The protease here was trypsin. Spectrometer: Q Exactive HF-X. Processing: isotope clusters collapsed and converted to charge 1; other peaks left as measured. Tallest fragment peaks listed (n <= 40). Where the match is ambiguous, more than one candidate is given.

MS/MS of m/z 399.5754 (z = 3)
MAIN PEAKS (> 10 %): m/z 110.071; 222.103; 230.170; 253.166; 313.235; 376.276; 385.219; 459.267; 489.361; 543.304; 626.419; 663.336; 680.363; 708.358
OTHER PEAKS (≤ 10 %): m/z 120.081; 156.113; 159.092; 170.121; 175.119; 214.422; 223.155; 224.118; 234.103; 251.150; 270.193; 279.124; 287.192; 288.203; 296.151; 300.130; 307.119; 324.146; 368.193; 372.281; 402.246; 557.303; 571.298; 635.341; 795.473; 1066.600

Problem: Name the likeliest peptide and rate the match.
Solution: IRDWHLK[TMT6plex]
Conf.: high, 99%

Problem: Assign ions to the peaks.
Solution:
y1: 376.28
y2: 489.36
y3: 626.42
b2: 270.19
b3: 385.22
b4: 571.30
b5: 708.36
y4-NH3: 795.47
y6-NH3: 1066.60
b2-NH3: 253.17
b3-NH3: 368.19
a4: 543.30
a5: 680.36
int HL-CO: 223.16
int HL: 251.15
int WH-CO: 296.15
int WH: 324.15
imm(H): 110.07
imm(W): 159.09
whole tag: 230.17

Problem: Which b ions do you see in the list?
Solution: b2, b3, b4 and b5.

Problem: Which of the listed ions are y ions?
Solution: y1, y2 and y3.